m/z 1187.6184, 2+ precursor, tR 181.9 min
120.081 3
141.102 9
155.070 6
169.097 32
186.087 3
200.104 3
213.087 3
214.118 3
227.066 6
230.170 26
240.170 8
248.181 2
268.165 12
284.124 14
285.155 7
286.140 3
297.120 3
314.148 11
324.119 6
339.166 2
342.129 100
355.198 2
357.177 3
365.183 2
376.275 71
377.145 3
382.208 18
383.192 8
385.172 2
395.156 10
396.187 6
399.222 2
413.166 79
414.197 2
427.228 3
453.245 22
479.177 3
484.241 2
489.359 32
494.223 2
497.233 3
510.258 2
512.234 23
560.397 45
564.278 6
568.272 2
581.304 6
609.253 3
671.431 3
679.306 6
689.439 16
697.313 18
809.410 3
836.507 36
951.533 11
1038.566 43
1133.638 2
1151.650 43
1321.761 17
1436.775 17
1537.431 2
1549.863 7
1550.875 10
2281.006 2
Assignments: 376.275 = y(1), 489.359 = y(2), 560.397 = y(3), 689.439 = y(4), 836.507 = y(5), 951.533 = y(6), 1038.566 = y(7), 1151.650 = y(8), 1321.761 = y(10), 1436.775 = y(11), 1549.863 = y(12), 342.129 = b(3), 413.166 = b(4), 512.234 = b(5), 697.313 = b(7), 671.431 = y(4)-H2O, 1133.638 = y(8)-H2O, 227.066 = b(2)-H2O, 324.119 = b(3)-H2O, 395.156 = b(4)-H2O, 494.223 = b(5)-H2O, 609.253 = b(6)-NH3, 679.306 = b(7)-H2O, 385.172 = a(4), 484.241 = a(5), 141.102 = internal PA-CO, 169.097 = internal PA, 186.087 = internal NA, 200.104 = internal AQ, 213.087 = internal DP, 214.118 = internal VN, 268.165 = internal PAV, 284.124 = internal DPA, 285.155 = internal AVN, 286.140 = internal LDG, 314.148 = internal NAQ, 357.177 = internal QLD, 382.208 = internal PAVN, 383.192 = internal DPAV, 399.222 = internal LDGI, 414.197 = internal QLDG, 427.228 = internal NAQL, 453.245 = internal PAVNA, 479.177 = internal SDFE, 581.304 = internal PAVNAQ, 120.081 = Imm-F, 230.170 = intact tag, 1550.875 = y(12)+i
Assignment: [+42.0106]-SDPAVNAQLDGIISDFEALK[+229.1629], probability 99%
PTMs: acetylation on the N-terminus and a TMT 6/10/11-plex tag on K20
Formula: C102[13C]4H169N24[15N]O36
Monoisotopic mass: 2373.2267 Da
Precursor error: -1.9 ppm
Backbone bonds with an ion: 15 of 19
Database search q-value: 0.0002
Species: Homo sapiens
Residues the ladder does not order: S1-P3, N6-A7, G11-I12

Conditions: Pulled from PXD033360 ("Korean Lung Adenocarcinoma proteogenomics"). organism=Homo sapiens. Sample details: material: lung tissue; clinical group: never-smoker lung adenocarcinoma without EGFR or ALK alteration; extract: tryptic peptides, high-pH reversed-phase fraction, global proteome; fraction: 24. Protein cleavage by trypsin. These are HCD spectra acquired on Q Exactive.